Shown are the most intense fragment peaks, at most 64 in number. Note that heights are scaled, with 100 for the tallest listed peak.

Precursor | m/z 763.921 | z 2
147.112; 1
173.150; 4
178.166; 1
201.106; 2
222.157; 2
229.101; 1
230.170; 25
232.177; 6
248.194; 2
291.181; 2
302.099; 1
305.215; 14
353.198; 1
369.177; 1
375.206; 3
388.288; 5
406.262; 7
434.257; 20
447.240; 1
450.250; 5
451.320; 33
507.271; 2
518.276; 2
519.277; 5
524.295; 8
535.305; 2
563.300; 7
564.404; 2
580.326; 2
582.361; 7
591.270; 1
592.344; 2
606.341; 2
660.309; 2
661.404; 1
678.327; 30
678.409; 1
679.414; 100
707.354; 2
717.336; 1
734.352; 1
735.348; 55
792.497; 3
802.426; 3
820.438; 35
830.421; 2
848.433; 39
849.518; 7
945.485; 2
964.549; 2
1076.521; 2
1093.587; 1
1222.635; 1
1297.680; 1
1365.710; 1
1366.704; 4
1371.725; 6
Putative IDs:
1. (+304.21)-EEN(+0.98)GIPMK(+304.21) 0.99
Modified residues: a TMTpro tag on the N-terminus, deamidation on N3 and a TMTpro tag on K8
Molecular formula: C54[13C]14H113N11[15N]4O21S
Calculated mass: 1525.8307 Da
Matched intensity: 79%
Cleavages seen: 7 of 7
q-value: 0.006
Residues whose order the peaks leave open: none
What each peak is: PM-CO internal 201.106 | PM internal 229.101 | EN(+0.98)G internal 302.099 | cleaved tag 305.215 | a1 406.262 | b1 434.257 | y1 451.320 | a2 535.305 | b2 563.300 | y2 582.361 | y3-H2O 661.404 | b3 678.327 | y3 679.414 | a4 707.354 | b4-H2O 717.336 | b4 735.348 | y4 792.497 | a5 820.438 | b5-H2O 830.421 | b5 848.433 | y5 849.518 | b6 945.485 | y6 964.549 | b7 1076.521 | y7 1093.587

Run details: Sample organism: Homo sapiens. Secretome or cell samples prepared by SP3 with trypsin/LysC digestion, TMT or TMTpro labelling, and high-pH reversed-phase fractionation. Nano-LC C18 (50 cm) separation, data-dependent HCD on Q Exactive or Orbitrap Fusion Lumos. Proteins were cut into peptides with trypsin.